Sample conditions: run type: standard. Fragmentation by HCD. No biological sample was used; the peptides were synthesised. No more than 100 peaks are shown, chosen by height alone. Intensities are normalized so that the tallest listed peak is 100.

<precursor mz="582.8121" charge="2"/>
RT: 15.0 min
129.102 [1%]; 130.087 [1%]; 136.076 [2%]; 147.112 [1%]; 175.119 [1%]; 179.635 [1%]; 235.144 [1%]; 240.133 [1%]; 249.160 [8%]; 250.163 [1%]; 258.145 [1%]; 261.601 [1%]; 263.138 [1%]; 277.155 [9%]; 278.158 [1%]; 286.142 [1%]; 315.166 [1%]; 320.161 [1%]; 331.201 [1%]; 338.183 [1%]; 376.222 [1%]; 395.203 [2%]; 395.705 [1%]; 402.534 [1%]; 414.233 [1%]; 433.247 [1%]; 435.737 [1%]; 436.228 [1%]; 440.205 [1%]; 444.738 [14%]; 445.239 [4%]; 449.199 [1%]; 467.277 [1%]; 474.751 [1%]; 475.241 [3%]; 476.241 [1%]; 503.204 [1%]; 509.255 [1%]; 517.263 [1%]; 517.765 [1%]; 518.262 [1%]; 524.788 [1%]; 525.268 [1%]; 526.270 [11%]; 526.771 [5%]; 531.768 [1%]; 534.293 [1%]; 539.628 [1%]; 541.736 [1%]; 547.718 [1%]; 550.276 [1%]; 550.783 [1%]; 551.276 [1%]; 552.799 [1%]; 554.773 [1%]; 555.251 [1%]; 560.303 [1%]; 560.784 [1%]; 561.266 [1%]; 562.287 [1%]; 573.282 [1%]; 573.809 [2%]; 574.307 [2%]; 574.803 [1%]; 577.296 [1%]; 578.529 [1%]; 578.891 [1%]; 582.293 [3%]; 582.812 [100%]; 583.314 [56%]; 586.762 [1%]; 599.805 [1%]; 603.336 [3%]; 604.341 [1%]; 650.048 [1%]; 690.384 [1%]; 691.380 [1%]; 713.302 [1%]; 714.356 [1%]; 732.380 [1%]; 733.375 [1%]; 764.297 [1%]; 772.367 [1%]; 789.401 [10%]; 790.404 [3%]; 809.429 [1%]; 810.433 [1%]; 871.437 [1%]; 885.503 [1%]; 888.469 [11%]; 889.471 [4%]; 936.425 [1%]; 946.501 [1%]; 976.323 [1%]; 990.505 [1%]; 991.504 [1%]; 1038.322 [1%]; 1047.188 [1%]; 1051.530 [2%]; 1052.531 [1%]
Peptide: IYVGEKHYR
How sure: 0.99
Runners-up: none found
PTMs: none
Molecular formula: C54H81N15O14
Explained intensity: 96%
Backbone bonds with an ion: 8 of 8
Residues the ladder does not order: none
Labelled peaks:
Y immonium: 136.076
y1: 175.119
internal YV-28: 235.144
internal EK-18: 240.133
a2: 249.160
a2 isotope: 250.163
internal EK: 258.145
internal YV: 263.138
b2: 277.155
b2 isotope: 278.158
internal VGE: 286.142
internal GEK: 315.166
internal YVG: 320.161
y2: 338.183
b3: 376.222
y6(2+): 395.203
y6(2+) isotope: 395.705
internal VGEK: 414.233
b4: 433.247
y7-18(2+): 435.737
y7-17(2+): 436.228
y7(2+): 444.738
y7(2+) isotope: 445.239
y3: 475.241
y3 isotope: 476.241
y8-18(2+): 517.263
y8-18(2+) isotope: 517.765
y8-18(2+) 2nd isotope: 518.262
y8(2+): 526.270
y8(2+) isotope: 526.771
a5: 534.293
b5: 562.287
precursor-18(2+): 573.809
precursor-18(2+) isotope: 574.307
precursor-18(2+) 2nd isotope: 574.803
precursor(2+): 582.812
precursor(2+) isotope: 583.314
y4: 603.336
y4 isotope: 604.341
b6: 690.384
y5: 732.380
y6-17: 772.367
y6: 789.401
y6 isotope: 790.404
b7-18: 809.429
b7-18 isotope: 810.433
y7-17: 871.437
y7: 888.469
y7 isotope: 889.471
b8: 990.505
b8 isotope: 991.504
y8: 1051.530
y8 isotope: 1052.531